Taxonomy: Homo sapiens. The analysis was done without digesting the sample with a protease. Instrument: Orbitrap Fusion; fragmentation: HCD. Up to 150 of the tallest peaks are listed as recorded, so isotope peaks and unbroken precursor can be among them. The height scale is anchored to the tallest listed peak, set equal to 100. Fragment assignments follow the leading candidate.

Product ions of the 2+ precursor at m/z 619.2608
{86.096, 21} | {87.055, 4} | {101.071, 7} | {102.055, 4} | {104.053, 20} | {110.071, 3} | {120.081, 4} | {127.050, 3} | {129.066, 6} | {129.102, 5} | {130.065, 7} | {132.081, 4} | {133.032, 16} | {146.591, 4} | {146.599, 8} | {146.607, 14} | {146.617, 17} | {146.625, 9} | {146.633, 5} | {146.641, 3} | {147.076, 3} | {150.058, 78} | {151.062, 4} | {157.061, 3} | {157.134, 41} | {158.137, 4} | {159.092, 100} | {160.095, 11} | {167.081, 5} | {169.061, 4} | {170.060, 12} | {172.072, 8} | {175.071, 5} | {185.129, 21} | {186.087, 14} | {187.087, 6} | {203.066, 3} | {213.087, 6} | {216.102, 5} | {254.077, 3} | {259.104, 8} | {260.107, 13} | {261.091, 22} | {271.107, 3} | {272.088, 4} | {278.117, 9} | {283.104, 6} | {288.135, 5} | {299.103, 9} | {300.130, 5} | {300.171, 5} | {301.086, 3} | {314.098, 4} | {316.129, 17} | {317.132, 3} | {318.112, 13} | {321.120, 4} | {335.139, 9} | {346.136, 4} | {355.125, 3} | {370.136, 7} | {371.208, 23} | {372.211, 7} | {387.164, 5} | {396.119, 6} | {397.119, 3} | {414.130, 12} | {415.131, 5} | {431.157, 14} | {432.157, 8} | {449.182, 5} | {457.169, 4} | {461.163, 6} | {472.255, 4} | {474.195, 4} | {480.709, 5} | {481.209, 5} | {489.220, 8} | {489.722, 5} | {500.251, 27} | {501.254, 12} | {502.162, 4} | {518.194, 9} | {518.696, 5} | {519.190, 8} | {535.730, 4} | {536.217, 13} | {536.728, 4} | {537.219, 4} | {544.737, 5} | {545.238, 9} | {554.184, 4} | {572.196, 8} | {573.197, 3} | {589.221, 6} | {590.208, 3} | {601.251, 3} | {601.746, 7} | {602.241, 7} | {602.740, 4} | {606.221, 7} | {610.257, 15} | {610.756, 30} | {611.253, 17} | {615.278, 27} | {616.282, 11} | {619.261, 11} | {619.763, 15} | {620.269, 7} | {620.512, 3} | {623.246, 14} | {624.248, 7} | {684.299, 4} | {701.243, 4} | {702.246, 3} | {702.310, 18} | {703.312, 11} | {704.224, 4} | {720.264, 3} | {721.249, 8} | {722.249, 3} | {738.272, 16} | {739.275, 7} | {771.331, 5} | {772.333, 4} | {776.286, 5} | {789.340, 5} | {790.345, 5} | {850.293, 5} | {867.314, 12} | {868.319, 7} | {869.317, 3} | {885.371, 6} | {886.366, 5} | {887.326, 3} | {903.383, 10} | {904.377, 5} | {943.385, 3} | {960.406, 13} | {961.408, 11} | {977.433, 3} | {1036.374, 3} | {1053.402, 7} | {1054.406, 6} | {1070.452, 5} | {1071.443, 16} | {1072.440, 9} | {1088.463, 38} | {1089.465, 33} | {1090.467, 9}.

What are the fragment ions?
y1 +M 150.058
y2 +Q 278.117
y3 +G 335.139
y4 +N 449.182
y5 +S 536.217
y6 +S 623.246
y7 +D 738.272
y8 +E 867.314
y9 +W 1053.402
b2 +AL 185.129
b3 +W 371.208
b4 +E 500.251
b5 +D 615.278
b6 +S 702.310
b7 +S 789.340
b8 +N 903.383
b9 +G 960.406
b10 +Q 1088.463
y2-18 260.107
y2-17 261.091
y3-17 318.112
y5-17 519.190
y6-17 606.221
y7-18 720.264
y7-17 721.249
y8-17 850.293
y9-17 1036.374
b6-18 684.299
b7-18 771.331
b8-18 885.371
b9-17 943.385
b10-18 1070.452
b10-17 1071.443
a2 157.134
a4 472.255
parent-18^2 610.257
parent^2 619.261
int. SS-28 147.076
int. SS-18 157.061
int. NG 172.072
int. SS 175.071
int. GQ 186.087
int. DS 203.066
int. SNG 259.104
int. WE-28 288.135
int. NGQ 300.130
int. LW 300.171
int. WE 316.129
int. SSNG 346.136
int. SNGQ 387.164
int. WED 431.157
immonium L/I 86.096
immonium N 87.055
immonium Q 101.071
immonium E 102.055
immonium M 104.053
immonium W 159.092
y1 isotope 151.062
a2 isotope 158.137
immonium W isotope 160.095
int. WE isotope 317.132
b3 isotope 372.211
int. WED isotope 432.157
b4 isotope 501.254
y5 isotope 537.219
b5 isotope 616.282
parent^2 isotope 619.763
parent^2 2nd isotope 620.269
y6 isotope 624.248
b6 isotope 703.312
y7-17 isotope 722.249
y7 isotope 739.275
b7-18 isotope 772.333
b7 isotope 790.345
y8 isotope 868.319
y8 2nd isotope 869.317
b9 isotope 961.408
y9 isotope 1054.406
b10-17 isotope 1072.440
b10 isotope 1089.465
b10 2nd isotope 1090.467

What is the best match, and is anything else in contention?
ALWEDSSNGQM
Confidence: 0.99
Runners-up: -

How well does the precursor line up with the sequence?
Calculated m/z 619.2613 implies an error of -0.9 ppm.

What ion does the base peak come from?
At m/z 159.092 the ion is immonium W, which denotes the immonium ion of tryptophan.

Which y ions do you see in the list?
y1, y2, y3, y4, y5, y6, y7, y8 and y9.